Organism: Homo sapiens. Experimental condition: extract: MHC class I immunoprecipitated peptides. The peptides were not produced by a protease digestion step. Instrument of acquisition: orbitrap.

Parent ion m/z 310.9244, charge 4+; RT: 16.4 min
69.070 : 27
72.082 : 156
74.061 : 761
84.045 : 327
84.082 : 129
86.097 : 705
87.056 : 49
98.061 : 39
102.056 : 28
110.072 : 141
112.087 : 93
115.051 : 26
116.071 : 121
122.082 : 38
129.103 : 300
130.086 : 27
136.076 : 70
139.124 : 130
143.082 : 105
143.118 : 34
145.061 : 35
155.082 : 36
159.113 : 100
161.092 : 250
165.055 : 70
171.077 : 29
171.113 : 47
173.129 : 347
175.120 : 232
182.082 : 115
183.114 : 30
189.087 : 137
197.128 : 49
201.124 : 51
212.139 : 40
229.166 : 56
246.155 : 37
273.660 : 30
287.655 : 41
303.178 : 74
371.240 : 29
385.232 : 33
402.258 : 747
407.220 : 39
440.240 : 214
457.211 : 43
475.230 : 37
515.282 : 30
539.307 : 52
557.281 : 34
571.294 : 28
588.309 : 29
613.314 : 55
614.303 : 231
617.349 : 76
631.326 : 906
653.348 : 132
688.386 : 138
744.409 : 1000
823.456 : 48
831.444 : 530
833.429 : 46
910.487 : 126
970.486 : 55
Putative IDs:
1) TTKSGLNVHQR	high
Monoisotopic mass: 1239.6684 Da | Precursor error: +0.1 ppm | Share of listed intensity explained: 33% | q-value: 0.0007 | Protein match: Zinc finger protein 615 (ZNF615, Q8N8J6) | Protein positions: 690-700 | Species: Homo sapiens | Precursor neutral mass: 1239.668 Da
Peak labels:
* 72.082 = imm(V)
* 74.061 = a1
* 84.045 = imm(Q-NH3)
* 84.082 = imm(K-NH3)
* 86.097 = imm(L/I)
* 87.056 = imm(N)
* 110.072 = imm(H)
* 112.087 = imm(R-NH3)
* 175.120 = y1
* 303.178 = y2
* 440.240 = y3
* 539.307 = y4
* 653.348 = y5
* 823.456 = y7
* 910.487 = y8
Apparently also in the isolation window: TSIGGDARR (3+, m/z 311.50): b2 189.087, y3 402.258, y6 631.326, y7 744.409, y8 831.444